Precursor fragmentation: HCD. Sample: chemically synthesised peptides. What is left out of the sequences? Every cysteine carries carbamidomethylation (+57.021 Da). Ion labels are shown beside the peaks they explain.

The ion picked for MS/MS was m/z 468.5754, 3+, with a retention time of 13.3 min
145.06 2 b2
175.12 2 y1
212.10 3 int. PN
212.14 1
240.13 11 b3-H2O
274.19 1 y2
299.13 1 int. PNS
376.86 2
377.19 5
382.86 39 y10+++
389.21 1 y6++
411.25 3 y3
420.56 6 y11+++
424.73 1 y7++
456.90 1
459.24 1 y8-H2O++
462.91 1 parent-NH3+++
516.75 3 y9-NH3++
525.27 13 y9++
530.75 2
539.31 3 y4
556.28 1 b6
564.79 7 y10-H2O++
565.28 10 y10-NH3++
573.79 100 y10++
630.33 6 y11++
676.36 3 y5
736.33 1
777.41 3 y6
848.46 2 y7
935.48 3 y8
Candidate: GSLPNSATHQHVR
Conf.: 99%
Alternatives: n/a
PTMs: none | Theoretical neutral mass: 1402.7066 Da | Precursor mass error: -1.6 ppm | Share of listed intensity explained: 95% | Bonds covered: 11 of 12 | Neutral mass: 1402.704 Da | Order not fixed by the main ion series: G1-S2